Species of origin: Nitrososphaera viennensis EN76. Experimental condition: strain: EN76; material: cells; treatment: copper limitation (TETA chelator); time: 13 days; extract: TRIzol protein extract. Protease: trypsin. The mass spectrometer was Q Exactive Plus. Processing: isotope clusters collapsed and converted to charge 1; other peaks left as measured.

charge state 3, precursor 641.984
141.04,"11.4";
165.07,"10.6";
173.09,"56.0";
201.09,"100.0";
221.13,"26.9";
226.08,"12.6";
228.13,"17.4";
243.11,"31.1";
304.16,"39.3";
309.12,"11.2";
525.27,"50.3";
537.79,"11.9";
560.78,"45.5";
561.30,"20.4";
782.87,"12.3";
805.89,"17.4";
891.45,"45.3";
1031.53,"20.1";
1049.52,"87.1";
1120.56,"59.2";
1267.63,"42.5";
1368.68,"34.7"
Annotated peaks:
* 304.16 = y2 +ER
* 561.30 = y4 +KE
* 891.45 = y8
* 1049.52 = y10 +GT
* 525.27 = y10++
* 1120.56 = y11 +A
* 560.78 = y11++
* 1267.63 = y12 +F
* 1368.68 = y13 +T
* 805.89 = y15++ +NQ
* 201.09 = b2 +EA
* 173.09 = a2
* 228.13 = IN internal
* 243.11 = NQ internal
First choice: EAINQTFAGTGSSVKEER
Reliability: 99%
Mods: none | Chemical formula: C80H130N24O31 | Monoisotopic mass: 1922.9334 Da | Matched intensity: 85% | Cleavages seen: 9 of 17 | Source protein: Putative 4Fe-4S ferredoxin iron-sulfur binding domain protein (NVIE_023810, A0A060HU55) | Species: Nitrososphaera viennensis | Residues the ladder does not order: E1-A2, N4-Q5, G9-T10, G11-V14, K15-E16, E17-R18